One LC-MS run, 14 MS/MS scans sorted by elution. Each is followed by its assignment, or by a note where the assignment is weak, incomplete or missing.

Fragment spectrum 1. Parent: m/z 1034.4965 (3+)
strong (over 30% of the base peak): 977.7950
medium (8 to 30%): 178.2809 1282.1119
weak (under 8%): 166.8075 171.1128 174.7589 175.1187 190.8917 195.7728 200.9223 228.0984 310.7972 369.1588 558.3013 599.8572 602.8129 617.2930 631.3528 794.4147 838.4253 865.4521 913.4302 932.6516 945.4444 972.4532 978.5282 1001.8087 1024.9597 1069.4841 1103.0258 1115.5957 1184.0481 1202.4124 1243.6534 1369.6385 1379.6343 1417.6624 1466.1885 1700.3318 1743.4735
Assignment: VAPPC[+71.0371]PVYEQC[+71.0371]GGC[+71.0371]QLQHLAYSQQLR
Reliability: 90%
Protein: Uncharacterized RNA methyltransferase YfjO (yfjO, O31545) | Species: Bacillus subtilis
Matched peaks: {"171.1128": "b2", "175.1187": "y1", "369.1588": "internal-PPC[+71.0371]", "558.3013": "y9^2+", "617.2930": "internal-PVYEQ", "631.3528": "y5", "794.4147": "y6", "865.4521": "y7", "945.4444": "y23^3+", "977.7950": "y24^3+", "978.5282": "y8", "1115.5957": "y9", "1184.0481": "y19^2+", "1243.6534": "y10", "1282.1119": "y21^2+", "1417.6624": "y23^2+", "1466.1885": "y24^2+"}

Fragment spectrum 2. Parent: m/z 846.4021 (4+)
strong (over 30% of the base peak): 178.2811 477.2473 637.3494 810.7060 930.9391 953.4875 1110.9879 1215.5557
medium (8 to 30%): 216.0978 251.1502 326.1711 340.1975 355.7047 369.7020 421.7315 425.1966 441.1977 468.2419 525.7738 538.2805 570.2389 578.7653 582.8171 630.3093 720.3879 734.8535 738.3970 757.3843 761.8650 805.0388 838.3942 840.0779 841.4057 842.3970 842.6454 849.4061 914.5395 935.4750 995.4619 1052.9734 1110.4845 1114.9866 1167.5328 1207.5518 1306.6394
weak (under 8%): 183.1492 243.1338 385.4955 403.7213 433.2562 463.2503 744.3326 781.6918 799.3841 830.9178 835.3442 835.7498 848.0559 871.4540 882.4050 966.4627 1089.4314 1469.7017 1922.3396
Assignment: LHC[+71.0371]IVTSQPLDDEYTQYC[+71.0371]NEHQIGIHLA
Reliability: 90%
Protein: HTH-type transcriptional regulator IolR (iolR, P46337) | Species: Bacillus subtilis
Matched peaks: {"216.0978": "internal-SQ", "251.1502": "b2", "326.1711": "internal-PLD", "340.1975": "y3", "369.7020": "b6^2+", "425.1966": "b3", "441.1977": "internal-PLDD", "468.2419": "b8-H2O^2+", "477.2473": "b8^2+", "525.7738": "b9^2+", "538.2805": "b4", "570.2389": "internal-PLDDE", "637.3494": "b5", "720.3879": "b6-H2O", "734.8535": "y12^2+", "738.3970": "b6", "761.8650": "b13^2+", "810.7060": "y20^3+", "849.4061": "y14^2+", "882.4050": "y22^3+", "930.9391": "y15^2+", "935.4750": "b8-H2O", "953.4875": "b8", "995.4619": "y16^2+", "1052.9734": "y17^2+", "1110.4845": "y18^2+", "1110.9879": "y18^2+ iso1", "1215.5557": "y20^2+"}

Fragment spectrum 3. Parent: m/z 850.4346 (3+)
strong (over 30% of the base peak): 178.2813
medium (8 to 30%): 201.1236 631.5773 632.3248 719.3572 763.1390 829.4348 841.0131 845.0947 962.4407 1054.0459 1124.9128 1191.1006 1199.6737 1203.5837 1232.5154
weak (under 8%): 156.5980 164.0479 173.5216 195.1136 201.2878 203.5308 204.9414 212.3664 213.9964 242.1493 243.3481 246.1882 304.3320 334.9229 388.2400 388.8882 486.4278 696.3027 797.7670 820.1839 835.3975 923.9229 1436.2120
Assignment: GIASNGKPFLTLM[+15.9949]LQDQSGDIEAK
Reliability: 90%
Modified residues: oxidation on M13 | Elemental formula: C110H181N29O38S | Calculated monoisotopic mass: 2548.2843 Da | Precursor mass error: -0.9 ppm | Bond coverage: 7 of 23 | Protein: 3'-5' exoribonuclease YhaM (yhaM, O07521) | Species: Bacillus subtilis | Order not fixed by the main ion series: G1-A3, S4-N5, G6-L12, L14-Q15, D16-Q17, G19-K24
Matched peaks: {"201.1236": "y2-NH3", "242.1493": "b3", "632.3248": "y6", "719.3572": "y7", "962.4407": "y9", "1054.0459": "y19^2+", "1199.6737": "b12", "1203.5837": "y11"}

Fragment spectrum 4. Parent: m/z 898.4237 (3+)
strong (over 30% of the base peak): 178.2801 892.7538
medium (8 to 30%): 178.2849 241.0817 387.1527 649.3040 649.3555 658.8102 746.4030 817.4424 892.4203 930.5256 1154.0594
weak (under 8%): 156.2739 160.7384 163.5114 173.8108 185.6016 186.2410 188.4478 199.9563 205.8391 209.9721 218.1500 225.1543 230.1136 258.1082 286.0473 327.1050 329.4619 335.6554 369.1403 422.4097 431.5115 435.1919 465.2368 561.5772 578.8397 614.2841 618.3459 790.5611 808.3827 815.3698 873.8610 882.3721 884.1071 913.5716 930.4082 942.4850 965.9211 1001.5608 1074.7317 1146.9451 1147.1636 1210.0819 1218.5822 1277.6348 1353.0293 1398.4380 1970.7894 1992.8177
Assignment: QEEPLFTDHEYSSEALAQAETVAK
Reliability: 90%
Modified residues: none | Elemental formula: C117H177N29O44 | Calculated monoisotopic mass: 2692.2504 Da | Precursor mass error: -0.4 ppm | Bond coverage: 8 of 23 | Protein: DNA translocase SftA (sftA, C0SP86) | Species: Bacillus subtilis | Order not fixed by the main ion series: Q1-E2, P4-E14, A19-V22, A23-K24
Matched peaks: {"218.1500": "y2", "230.1136": "a2", "241.0817": "b2-NH3", "258.1082": "b2", "369.1403": "b3-H2O", "387.1527": "b3", "618.3459": "y6", "746.4030": "y7", "817.4424": "y8", "873.8610": "b15-NH3^2+", "882.3721": "b15^2+", "892.4203": "parent-H2O^3+", "892.7538": "parent-NH3^3+", "930.4082": "b16-NH3^2+", "930.5256": "y9", "965.9211": "b17-NH3^2+", "1001.5608": "y10", "1154.0594": "y21^2+", "1218.5822": "y22^2+"}

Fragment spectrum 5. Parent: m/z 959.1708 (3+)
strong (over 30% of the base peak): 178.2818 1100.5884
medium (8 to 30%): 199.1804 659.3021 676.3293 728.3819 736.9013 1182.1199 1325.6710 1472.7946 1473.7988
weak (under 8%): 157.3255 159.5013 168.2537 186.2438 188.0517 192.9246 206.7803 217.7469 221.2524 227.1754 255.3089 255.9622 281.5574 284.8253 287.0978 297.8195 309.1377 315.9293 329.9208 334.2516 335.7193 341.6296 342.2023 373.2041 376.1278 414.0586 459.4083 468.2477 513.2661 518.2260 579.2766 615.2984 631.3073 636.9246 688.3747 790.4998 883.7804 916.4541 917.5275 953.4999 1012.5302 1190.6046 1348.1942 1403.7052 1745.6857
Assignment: LLDGNYPDTTSLIPQDSKTEIIVNTK
Reliability: 90%
Modified residues: none | Elemental formula: C126H207N31O45 | Calculated monoisotopic mass: 2874.4862 Da | Precursor mass error: +1.5 ppm | Bond coverage: 7 of 25 | Protein: Beta sliding clamp (dnaN, P05649) | Species: Bacillus subtilis | Order not fixed by the main ion series: G4-N5, P7-I13, Q15-K18, T19-K26
Matched peaks: {"199.1804": "a2", "227.1754": "b2", "287.0978": "internal-DGN", "342.2023": "b3", "513.2661": "b5", "615.2984": "internal-PDTTSL", "659.3021": "b6-NH3", "676.3293": "b6", "688.3747": "y12^2+", "728.3819": "y13-NH3^2+", "736.9013": "y13^2+", "883.7804": "y24^3+", "917.5275": "y8", "953.4999": "parent-NH3^3+", "1100.5884": "y20^2+", "1182.1199": "y21^2+", "1403.7052": "b13", "1472.7946": "y13", "1473.7988": "y13 iso1"}

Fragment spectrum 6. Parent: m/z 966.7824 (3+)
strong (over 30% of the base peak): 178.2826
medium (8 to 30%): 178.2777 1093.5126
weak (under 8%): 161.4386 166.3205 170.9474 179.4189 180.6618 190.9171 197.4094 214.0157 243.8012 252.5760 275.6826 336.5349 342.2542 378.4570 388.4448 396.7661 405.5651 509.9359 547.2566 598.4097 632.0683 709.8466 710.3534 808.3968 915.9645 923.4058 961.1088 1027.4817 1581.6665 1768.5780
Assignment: GGTDGSQLSYM[+15.9949]GLPTPNIFTGGENFHGK
Reliability: 60%
Matched peaks: {"547.2566": "y10^2+", "808.3968": "y15^2+", "961.1088": "parent-NH3^3+", "1093.5126": "y10"}

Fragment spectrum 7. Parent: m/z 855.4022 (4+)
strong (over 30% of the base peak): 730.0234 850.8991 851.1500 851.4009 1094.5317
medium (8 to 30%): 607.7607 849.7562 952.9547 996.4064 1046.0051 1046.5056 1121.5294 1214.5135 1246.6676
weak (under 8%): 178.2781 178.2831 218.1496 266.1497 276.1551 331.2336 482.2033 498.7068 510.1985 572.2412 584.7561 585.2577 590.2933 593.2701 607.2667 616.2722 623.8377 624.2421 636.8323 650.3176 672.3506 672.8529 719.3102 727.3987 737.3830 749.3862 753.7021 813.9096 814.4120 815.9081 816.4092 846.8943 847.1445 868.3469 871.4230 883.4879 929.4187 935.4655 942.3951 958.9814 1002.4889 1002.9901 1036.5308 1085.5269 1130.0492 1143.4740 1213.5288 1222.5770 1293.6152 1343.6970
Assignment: QPDWDKDQFAPSVYDENHPIGEIYQDIAK
Reliability: 90%
Modified residues: none | Elemental formula: C154H220N38O51 | Calculated monoisotopic mass: 3417.5790 Da | Precursor mass error: +0.2 ppm | Bond coverage: 13 of 28 | Protein: Iron-sulfur cluster carrier protein (salA, P50863) | Species: Bacillus subtilis | Order not fixed by the main ion series: Q1-F9, N17-H18, P19-I20, G21-I23, Y24-D26, A28-K29
Matched peaks: {"218.1496": "y2", "331.2336": "y3", "498.7068": "b8-NH3^2+", "510.1985": "b4-NH3", "572.2412": "b9-NH3^2+", "607.2667": "b10-H2O^2+", "607.7607": "b10-NH3^2+", "616.2722": "b10^2+", "623.8377": "y11^2+", "624.2421": "b5-H2O", "730.0234": "y19^3+", "737.3830": "y6", "749.3862": "y13^2+", "753.7021": "y20^3+", "813.9096": "y14^2+", "814.4120": "y14^2+ iso1", "850.8991": "parent-H2O^4+", "851.1500": "parent-NH3^4+", "851.4009": "parent-NH3^4+ iso1", "868.3469": "b7-NH3", "871.4230": "y15^2+", "952.9547": "y16^2+", "996.4064": "b8-NH3", "1002.4889": "y17^2+", "1002.9901": "y17^2+ iso1", "1036.5308": "y9", "1046.0051": "y18^2+", "1046.5056": "y18^2+ iso1", "1085.5269": "y19-H2O^2+", "1094.5317": "y19^2+", "1121.5294": "y20-NH3^2+", "1130.0492": "y20^2+", "1143.4740": "b9-NH3", "1213.5288": "b10-H2O", "1214.5135": "b10-NH3", "1246.6676": "y11"}

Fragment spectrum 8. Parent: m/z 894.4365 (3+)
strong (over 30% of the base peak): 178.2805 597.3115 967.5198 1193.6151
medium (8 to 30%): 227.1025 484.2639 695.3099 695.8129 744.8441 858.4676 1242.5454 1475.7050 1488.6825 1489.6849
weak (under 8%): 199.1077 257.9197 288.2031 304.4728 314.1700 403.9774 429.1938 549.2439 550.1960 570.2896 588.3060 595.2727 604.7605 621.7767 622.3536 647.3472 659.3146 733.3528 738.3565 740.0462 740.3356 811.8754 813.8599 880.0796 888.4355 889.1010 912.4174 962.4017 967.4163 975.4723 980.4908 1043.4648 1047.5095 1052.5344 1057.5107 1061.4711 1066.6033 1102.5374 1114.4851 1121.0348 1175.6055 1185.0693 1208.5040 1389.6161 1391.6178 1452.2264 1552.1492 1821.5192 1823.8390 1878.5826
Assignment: EALQQYM[+15.9949]SFQFVPEPSTLDAHVK
Reliability: 90%
Modified residues: oxidation on M7 | Elemental formula: C121H181N29O38S | Calculated monoisotopic mass: 2680.2843 Da | Precursor mass error: +1.3 ppm | Bond coverage: 9 of 22 | Protein: Asparagine synthetase [glutamine-hydrolyzing] 1 (asnB, P54420) | Species: Bacillus subtilis | Order not fixed by the main ion series: E1-L3, M7-S8, P13-E14, P15-K23
Matched peaks: {"314.1700": "b3", "484.2639": "y9^2+", "570.2896": "b5", "588.3060": "y11-H2O^2+", "597.3115": "y11^2+", "733.3528": "b6", "888.4355": "parent-H2O^3+", "967.4163": "b8", "967.5198": "y9", "1047.5095": "y18-H2O^2+", "1114.4851": "b9", "1175.6055": "y11-H2O", "1193.6151": "y11", "1242.5454": "b10", "1389.6161": "b11", "1488.6825": "b12", "1489.6849": "b12 iso1"}

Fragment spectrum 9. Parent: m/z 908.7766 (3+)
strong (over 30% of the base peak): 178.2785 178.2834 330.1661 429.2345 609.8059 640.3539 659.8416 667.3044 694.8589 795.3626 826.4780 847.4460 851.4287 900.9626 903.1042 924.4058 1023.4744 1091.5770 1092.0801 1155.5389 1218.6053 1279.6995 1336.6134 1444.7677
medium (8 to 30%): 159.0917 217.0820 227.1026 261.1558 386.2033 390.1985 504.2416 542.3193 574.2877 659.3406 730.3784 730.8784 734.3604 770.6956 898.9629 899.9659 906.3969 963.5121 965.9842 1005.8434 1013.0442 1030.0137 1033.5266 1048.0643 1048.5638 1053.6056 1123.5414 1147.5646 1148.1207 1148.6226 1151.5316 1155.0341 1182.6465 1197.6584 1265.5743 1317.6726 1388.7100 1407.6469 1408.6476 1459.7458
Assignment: RFPEGFLWGGAVAANQVEGAYNEGGK
Reliability: 99%
Modified residues: none | Elemental formula: C123H178N34O37 | Calculated monoisotopic mass: 2723.3092 Da | Precursor mass error: -0.5 ppm | Bond coverage: 16 of 25 | Protein: Aryl-phospho-beta-D-glucosidase BglH (bglH, P40740) | Species: Bacillus subtilis | Order not fixed by the main ion series: R1-F6, G19-A20, G24-K26
Matched peaks: {"159.0917": "imm(W)", "227.1026": "internal-PE", "261.1558": "y3", "390.1985": "y4", "504.2416": "y5", "574.2877": "b10^2+", "609.8059": "b11^2+", "659.3406": "b12^2+", "659.8416": "b12^2+ iso1", "667.3044": "y6", "694.8589": "b13^2+", "730.3784": "b14^2+", "730.8784": "b14^2+ iso1", "734.3604": "b6", "795.3626": "y8", "847.4460": "b7", "851.4287": "b16^2+", "900.9626": "b17^2+", "903.1042": "parent-NH3^3+", "906.3969": "y9-H2O", "924.4058": "y9", "1023.4744": "y10", "1033.5266": "b8", "1147.5646": "b10", "1151.5316": "y11", "1218.6053": "b11", "1265.5743": "y12", "1317.6726": "b12", "1336.6134": "y13", "1388.7100": "b13", "1407.6469": "y14", "1408.6476": "y14 iso1", "1459.7458": "b14"}
Apparently also in the isolation window: SEIVISAVKPEQYPEGGLPEIALAGR [z=3] - b2 217.0820, b3 330.1661, b4 429.2345, b5 542.3193, y8 826.4780, y11 1053.6056, y12 1182.6465, y13 1279.6995, b13 1444.7677

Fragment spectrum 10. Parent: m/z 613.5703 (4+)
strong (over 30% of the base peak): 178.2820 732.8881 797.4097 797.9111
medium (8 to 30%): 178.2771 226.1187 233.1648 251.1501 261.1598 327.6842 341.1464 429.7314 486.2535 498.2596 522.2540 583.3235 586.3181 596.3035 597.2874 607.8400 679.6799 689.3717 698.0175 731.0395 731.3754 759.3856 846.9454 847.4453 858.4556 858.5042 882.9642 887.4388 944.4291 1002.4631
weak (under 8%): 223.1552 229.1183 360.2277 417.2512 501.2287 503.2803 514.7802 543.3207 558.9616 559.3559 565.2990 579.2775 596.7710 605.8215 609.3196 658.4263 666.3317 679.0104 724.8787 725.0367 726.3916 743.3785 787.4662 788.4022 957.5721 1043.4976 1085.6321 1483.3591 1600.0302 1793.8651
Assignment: FIVGPC[+71.0371]AVESYEQVAEVAAAAKK
Reliability: 90%
Protein: Protein AroA(G) (aroA, P39912) | Species: Bacillus subtilis
Matched peaks: {"233.1648": "a2", "261.1598": "b2", "360.2277": "b3", "417.2512": "b4", "543.3207": "y11^2+", "559.3559": "y6", "607.8400": "y12^2+", "609.3196": "parent-NH3^4+", "658.4263": "y7", "679.0104": "y19^3+", "689.3717": "y13^2+", "698.0175": "y20^3+", "731.0395": "y21^3+", "731.3754": "y21^3+ iso1", "732.8881": "y14^2+", "759.3856": "b7", "787.4662": "y8", "788.4022": "y15-H2O^2+", "797.4097": "y15^2+", "797.9111": "y15^2+ iso1", "846.9454": "y16^2+", "858.4556": "b8", "858.5042": "y9", "957.5721": "y10", "1085.6321": "y11"}

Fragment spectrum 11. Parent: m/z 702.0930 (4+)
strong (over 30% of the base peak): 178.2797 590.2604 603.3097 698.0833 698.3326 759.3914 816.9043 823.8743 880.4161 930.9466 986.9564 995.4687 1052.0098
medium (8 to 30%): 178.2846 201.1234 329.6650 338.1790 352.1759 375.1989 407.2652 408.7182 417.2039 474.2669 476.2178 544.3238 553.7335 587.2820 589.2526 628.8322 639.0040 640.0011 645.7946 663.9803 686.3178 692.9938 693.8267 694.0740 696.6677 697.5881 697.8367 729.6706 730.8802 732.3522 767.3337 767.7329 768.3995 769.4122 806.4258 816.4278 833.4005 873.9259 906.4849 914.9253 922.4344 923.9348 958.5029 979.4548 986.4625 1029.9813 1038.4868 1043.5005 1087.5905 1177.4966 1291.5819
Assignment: TM[+15.9949]LNNIIENNDGPFENSTIQHIFK
Reliability: 99%
Modified residues: oxidation on M2 | Elemental formula: C122H189N33O41S | Calculated monoisotopic mass: 2804.3439 Da | Precursor mass error: -0.4 ppm | Bond coverage: 12 of 23 | Protein: Protein AroA(G) (aroA, P39912) | Species: Bacillus subtilis | Order not fixed by the main ion series: T1-N4, P13-E15, N16-Q20, I22-K24
Matched peaks: {"407.2652": "y3", "476.2178": "b4", "544.3238": "y4", "590.2604": "b5", "663.9803": "y17^3+", "686.3178": "b6-NH3", "697.5881": "parent-H2O^4+", "697.8367": "parent-NH3^4+", "730.8802": "y12^2+", "759.3914": "y13^2+", "816.4278": "b7", "816.9043": "y14^2+", "873.9259": "y15^2+", "922.4344": "y16-NH3^2+", "930.9466": "y16^2+", "986.4625": "y17-H2O^2+", "986.9564": "y17-NH3^2+", "995.4687": "y17^2+", "1043.5005": "y18-NH3^2+", "1052.0098": "y18^2+", "1087.5905": "y9"}

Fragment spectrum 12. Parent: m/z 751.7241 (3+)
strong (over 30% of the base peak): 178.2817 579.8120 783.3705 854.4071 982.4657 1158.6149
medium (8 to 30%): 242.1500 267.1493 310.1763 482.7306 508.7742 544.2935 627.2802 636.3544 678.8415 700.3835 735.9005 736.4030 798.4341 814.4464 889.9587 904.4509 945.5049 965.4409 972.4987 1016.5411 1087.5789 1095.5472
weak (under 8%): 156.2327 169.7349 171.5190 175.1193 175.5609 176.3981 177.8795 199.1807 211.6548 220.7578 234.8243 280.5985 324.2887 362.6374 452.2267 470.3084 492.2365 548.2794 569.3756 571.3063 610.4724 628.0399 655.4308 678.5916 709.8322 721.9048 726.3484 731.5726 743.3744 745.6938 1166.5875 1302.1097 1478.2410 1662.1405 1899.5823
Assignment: KEINALEFAAALQAGVDMAYK
Reliability: 99%
Modified residues: none | Elemental formula: C101H161N25O31S | Calculated monoisotopic mass: 2252.1511 Da | Precursor mass error: -0.3 ppm | Bond coverage: 11 of 20 | Protein: Protein YloV (yloV, O34751) | Species: Bacillus subtilis | Order not fixed by the main ion series: K1-E7, D17-A19, Y20-K21
Matched peaks: {"242.1500": "internal-LQ", "310.1763": "y2", "482.7306": "y9-H2O^2+", "508.7742": "b9^2+", "544.2935": "b10^2+", "548.2794": "y10^2+", "579.8120": "b11^2+", "627.2802": "y5", "636.3544": "b12^2+", "700.3835": "b13^2+", "726.3484": "y6", "735.9005": "b14^2+", "736.4030": "b14^2+ iso1", "783.3705": "y7", "798.4341": "b7", "854.4071": "y8", "945.5049": "b8", "965.4409": "y9-NH3", "972.4987": "b19^2+", "982.4657": "y9", "1016.5411": "b9", "1087.5789": "b10", "1095.5472": "y10", "1158.6149": "b11", "1166.5875": "y11"}

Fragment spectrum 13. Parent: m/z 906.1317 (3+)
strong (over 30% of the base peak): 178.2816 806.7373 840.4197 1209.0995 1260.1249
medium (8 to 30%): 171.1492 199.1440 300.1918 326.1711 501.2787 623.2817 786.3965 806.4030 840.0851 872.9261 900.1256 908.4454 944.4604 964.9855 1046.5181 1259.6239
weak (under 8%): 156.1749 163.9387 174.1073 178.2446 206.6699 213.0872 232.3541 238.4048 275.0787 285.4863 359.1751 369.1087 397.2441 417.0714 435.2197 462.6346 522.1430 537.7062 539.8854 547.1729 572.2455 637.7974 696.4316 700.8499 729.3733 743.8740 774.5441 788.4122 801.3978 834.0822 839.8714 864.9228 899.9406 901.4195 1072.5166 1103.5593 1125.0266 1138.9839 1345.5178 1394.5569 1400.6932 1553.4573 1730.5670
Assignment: VVTPDLYIAC[+71.0371]GISGAIQHLAGMSNSK
Reliability: 90%
Protein: Electron transfer flavoprotein subunit alpha (etfA, P94551) | Species: Bacillus subtilis
Matched peaks: {"171.1492": "a2", "199.1440": "b2", "300.1918": "b3", "326.1711": "internal-PDL", "359.1751": "internal-IAC[+71.0371]", "397.2441": "b4", "435.2197": "y4", "623.2817": "y6", "700.8499": "y14^2+", "788.4122": "b7", "806.4030": "y23^3+", "806.7373": "y23^3+ iso1", "840.0851": "y24^3+", "840.4197": "y24^3+ iso1", "872.9261": "y17^2+", "900.1256": "parent-H2O^3+", "908.4454": "y18^2+", "944.4604": "y9", "964.9855": "y19^2+", "1046.5181": "y20^2+", "1072.5166": "y10", "1209.0995": "y23^2+", "1259.6239": "y24^2+", "1260.1249": "y24^2+ iso1", "1400.6932": "y14"}

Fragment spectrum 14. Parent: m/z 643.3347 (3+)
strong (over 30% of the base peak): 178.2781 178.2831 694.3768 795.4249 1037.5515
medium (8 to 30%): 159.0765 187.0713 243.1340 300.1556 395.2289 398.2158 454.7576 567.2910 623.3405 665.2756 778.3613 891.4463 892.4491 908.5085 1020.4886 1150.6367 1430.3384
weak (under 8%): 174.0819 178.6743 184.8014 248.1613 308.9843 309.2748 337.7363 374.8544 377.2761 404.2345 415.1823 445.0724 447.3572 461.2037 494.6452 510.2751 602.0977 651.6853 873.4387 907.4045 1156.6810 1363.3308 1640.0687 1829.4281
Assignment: GELDSYLIEITADIFTK
Reliability: 99%
Modified residues: none | Elemental formula: C88H138N18O30 | Calculated monoisotopic mass: 1926.9826 Da | Precursor mass error: -0.2 ppm | Bond coverage: 12 of 16 | Protein: 6-phosphogluconate dehydrogenase, NADP(+)-dependent, decarboxylating (gndA, P80859) | Species: Bacillus subtilis | Order not fixed by the main ion series: G1-E2, S5-Y6, D13-I14, T16-K17
Matched peaks: {"159.0765": "a2", "187.0713": "b2", "243.1340": "internal-EL", "248.1613": "y2", "300.1556": "b3", "395.2289": "y3", "398.2158": "y7^2+", "415.1823": "b4", "454.7576": "y8^2+", "510.2751": "y9-H2O^2+", "623.3405": "y5", "665.2756": "b6", "694.3768": "y6", "778.3613": "b7", "795.4249": "y7", "873.4387": "b8-H2O", "891.4463": "b8", "892.4491": "b8 iso1", "908.5085": "y8", "1020.4886": "b9", "1037.5515": "y9", "1150.6367": "y10"}

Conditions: The sample originates from Bacillus subtilis subsp. subtilis str. 168. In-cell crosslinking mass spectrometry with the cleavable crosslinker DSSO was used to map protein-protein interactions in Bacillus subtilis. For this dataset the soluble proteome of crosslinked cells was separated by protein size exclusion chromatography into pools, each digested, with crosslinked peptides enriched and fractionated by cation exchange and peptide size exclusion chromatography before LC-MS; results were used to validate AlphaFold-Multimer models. Cells crosslinked in suspension with DSSO, lysed; soluble proteome fractionated by protein SEC into pools; tryptic digestion; crosslinked peptides enriched by SCX and separated by peptide SEC; Orbitrap Fusion Lumos or Q Exactive HF LC-MS/MS. Sample details: strain: 168; material: cells, soluble proteome; treatment: in-cell crosslinking with DSSO; extract: crosslinked peptides enriched by cation exchange and size exclusion chromatography. Cleavage enzyme: trypsin. Measurements were performed with Orbitrap Fusion Lumos as the instrument.